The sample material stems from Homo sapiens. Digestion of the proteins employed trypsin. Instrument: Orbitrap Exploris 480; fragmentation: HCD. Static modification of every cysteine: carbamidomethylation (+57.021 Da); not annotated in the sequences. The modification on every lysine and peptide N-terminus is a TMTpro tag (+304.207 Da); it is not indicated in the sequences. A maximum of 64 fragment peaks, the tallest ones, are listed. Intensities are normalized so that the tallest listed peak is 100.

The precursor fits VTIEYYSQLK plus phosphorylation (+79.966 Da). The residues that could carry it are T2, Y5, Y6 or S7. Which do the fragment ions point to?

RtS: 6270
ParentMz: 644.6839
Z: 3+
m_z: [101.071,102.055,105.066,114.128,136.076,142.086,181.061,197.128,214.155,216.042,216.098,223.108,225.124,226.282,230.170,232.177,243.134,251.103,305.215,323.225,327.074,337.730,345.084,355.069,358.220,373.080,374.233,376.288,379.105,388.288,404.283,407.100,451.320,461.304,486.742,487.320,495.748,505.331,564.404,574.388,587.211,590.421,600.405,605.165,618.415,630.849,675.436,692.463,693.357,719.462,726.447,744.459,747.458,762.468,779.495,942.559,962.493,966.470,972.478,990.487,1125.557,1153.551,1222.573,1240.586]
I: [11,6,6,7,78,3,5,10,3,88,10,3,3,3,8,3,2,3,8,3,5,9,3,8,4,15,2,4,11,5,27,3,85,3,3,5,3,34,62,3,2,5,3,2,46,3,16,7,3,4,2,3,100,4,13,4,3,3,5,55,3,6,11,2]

The residue carrying it is Y5: VTIEY(+79.97)YSQLK. Compatible with y5+ at 942.559 and b5+ at 990.487: Y5. Not compatible: Y6. The fragment evidence, y4+ at 779.495, b5+ at 990.487 and b6+ at 1153.551, agrees with Y5 but not with S7. A modification at Y5 accounts for b2+ at 505.331, b3+ at 618.415 and b4+ at 747.458, whereas one at T2 does not.

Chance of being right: 99%
Peak assignments:
101.071 Imm-Q
102.055 Imm-E
136.076 Imm-Y
216.042 Imm-Y(ph)
216.098 internal SQ
223.108 internal YS-CO
225.124 internal IE-H2O
243.134 internal IE
251.103 internal YS
305.215 cleaved tag
345.084 internal EY(+79.97)-CO
355.069 internal EY(+79.97)-H2O
373.080 internal EY(+79.97)
376.288 a1+
379.105 internal Y(+79.97)Y-CO
404.283 b1+
407.100 internal Y(+79.97)Y
451.320 y1+
487.320 b2-H2O+
505.331 b2+
564.404 y2+
587.211 internal TIEY(+79.97)
590.421 a3+
600.405 b3-H2O+
618.415 b3+
675.436 y3-NH3+
692.463 y3+
719.462 a4+
747.458 b4+
762.468 y4-NH3+
779.495 y4+
942.559 y5+
962.493 a5+
972.478 b5-H2O+
990.487 b5+
1125.557 a6+
1153.551 b6+
1222.573 b7-H2O+
1240.586 b7+